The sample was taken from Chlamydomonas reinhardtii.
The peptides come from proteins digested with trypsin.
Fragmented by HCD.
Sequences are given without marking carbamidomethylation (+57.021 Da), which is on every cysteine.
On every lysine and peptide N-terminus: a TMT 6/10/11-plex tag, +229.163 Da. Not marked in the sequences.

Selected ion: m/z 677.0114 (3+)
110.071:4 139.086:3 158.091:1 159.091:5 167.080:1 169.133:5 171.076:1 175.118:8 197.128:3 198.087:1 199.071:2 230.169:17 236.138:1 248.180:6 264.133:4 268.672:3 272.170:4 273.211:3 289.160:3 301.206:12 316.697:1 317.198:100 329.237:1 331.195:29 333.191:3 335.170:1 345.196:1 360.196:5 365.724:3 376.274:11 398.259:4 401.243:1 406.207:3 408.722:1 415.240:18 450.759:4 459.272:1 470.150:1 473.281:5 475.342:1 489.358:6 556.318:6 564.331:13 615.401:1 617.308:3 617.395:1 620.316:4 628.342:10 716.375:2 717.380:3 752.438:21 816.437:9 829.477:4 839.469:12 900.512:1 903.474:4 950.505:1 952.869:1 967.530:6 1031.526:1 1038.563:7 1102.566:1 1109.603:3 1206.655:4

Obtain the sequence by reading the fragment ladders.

Charge 3+ and m/z 677.0114 put the neutral mass of the precursor at 2028.012 Da.

y ladder from the C-terminus, baseline water + proton = 19.018:
y1 175.118: +156.100 = R
y 289.160: +114.042 = a mass that would fit N, or G + G
y 360.196: +71.036 = A
y 473.281: +113.085 = L/I
y 620.316: +147.035 = M(+15.99)
y 816.437: +196.121 = perhaps P + V (order unknown)
y 903.474: +87.037 = S
y 1031.526: +128.052 = Q
y 1102.566: +71.040 = A
From the end of the y ladder to the whole peptide (MH+): 926.45 = an unassigned stretch

b series read N-terminus first; origin at a proton (1.007):
b1 301.206: +300.199 = A with the terminal +229.16
b2 398.259: +97.053 = P

From b 398.259, y 1102.566 and the neutral mass: 529.20 = an unassigned stretch

Result: AP<gap 529.20>AQS<gap 196.121>M(+15.99)LA<gap 114.042>R, incomplete where a mass is shown. Each L may be isoleucine.

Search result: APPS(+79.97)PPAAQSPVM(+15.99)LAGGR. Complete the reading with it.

PS(+79.97)PPA weighs 529.194, for the gap of 529.20.
PV weighs 196.121, for the gap of 196.121.
GG weighs 114.043, for the gap of 114.042.
Calculated mass 2028.007 Da; observed 2028.012 Da.

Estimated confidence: firm, 99%
Annotation: 158.091 [y1-NH3+], 175.118 [y1+], 230.169 [cleaved tag], 273.211 [a1+], 289.160 [y3+], 301.206 [b1+], 360.196 [y4+], 398.259 [b2+], 408.722 [y8++], 473.281 [y5+], 556.318 [y6-CH4SO+], 564.331 [b4-H3PO4+], 620.316 [y6+], 752.438 [y8-CH4SO+], 816.437 [y8+], 829.477 [b7-H3PO4+], 839.469 [y9-CH4SO+], 900.512 [b8-H3PO4+], 903.474 [y9+], 967.530 [y10-CH4SO+], 1031.526 [y10+], 1038.563 [y11-CH4SO+], 1102.566 [y11+], 1109.603 [y12-CH4SO+], 1206.655 [y13-CH4SO+]